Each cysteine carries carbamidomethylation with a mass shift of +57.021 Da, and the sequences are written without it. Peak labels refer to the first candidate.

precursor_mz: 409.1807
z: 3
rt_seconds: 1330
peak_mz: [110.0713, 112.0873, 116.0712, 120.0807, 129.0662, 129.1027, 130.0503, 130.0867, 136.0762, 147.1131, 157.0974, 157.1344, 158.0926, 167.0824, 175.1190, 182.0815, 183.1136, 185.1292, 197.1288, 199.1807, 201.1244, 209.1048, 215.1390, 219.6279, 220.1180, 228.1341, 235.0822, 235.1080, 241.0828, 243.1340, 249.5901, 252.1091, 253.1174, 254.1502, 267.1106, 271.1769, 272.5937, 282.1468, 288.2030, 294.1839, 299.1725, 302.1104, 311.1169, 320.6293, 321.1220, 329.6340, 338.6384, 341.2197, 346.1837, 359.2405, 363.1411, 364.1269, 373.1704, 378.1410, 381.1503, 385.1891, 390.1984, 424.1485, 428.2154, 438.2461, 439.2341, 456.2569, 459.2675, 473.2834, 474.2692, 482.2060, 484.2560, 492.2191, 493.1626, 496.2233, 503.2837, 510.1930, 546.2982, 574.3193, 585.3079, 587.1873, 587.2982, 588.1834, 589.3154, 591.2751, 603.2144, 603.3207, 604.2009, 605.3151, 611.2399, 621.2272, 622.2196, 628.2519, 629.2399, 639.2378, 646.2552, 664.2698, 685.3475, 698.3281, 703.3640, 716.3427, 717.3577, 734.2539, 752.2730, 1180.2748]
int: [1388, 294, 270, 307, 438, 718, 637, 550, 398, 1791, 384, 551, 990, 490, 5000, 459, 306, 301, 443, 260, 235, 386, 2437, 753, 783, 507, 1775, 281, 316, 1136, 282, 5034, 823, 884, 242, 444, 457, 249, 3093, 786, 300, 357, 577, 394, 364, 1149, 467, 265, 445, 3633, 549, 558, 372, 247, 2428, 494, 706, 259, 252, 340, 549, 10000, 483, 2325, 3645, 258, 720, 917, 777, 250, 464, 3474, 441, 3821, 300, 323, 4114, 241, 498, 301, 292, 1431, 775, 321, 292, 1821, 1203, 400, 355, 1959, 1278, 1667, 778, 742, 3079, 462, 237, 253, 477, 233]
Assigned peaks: 110.0713 -> immonium H, 112.0873 -> immonium R-NH3, 157.1344 -> AL-CO internal, 158.0926 -> y(1)-NH3, 175.1190 -> y(1), 185.1292 -> AL internal, 220.1180 -> y(4)-NH3²⁺, 235.0822 -> b(2)-NH3, 252.1091 -> b(2), 267.1106 -> HE internal, 271.1769 -> y(2)-NH3, 282.1468 -> N(-17.03)AL internal, 288.2030 -> y(2), 311.1169 -> b(5)-H2O²⁺, 359.2405 -> y(3), 363.1411 -> b(3)-H2O, 364.1269 -> b(3)-NH3, 381.1503 -> b(3), 438.2461 -> y(4)-H2O, 439.2341 -> y(4)-NH3, 456.2569 -> y(4), 510.1930 -> b(4), 587.2982 -> y(5), 611.2399 -> a(5), 621.2272 -> b(5)-H2O, 639.2378 -> b(5), 698.3281 -> y(6)-H2O, 716.3427 -> y(6), 752.2730 -> b(6)-H2O
Call: NHEEEMN(-17.03)ALR
Posterior probability: 75%
Competing matches: none of these (confidence 25%)
Neutral mass: 1224.520 Da

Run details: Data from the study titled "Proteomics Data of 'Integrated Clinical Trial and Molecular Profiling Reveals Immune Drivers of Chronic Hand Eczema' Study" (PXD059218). The sample is from Homo sapiens. Experimental condition: material: skin. Digestion enzyme: trypsin. Instrument = Orbitrap Exploris 480; fragmentation = HCD.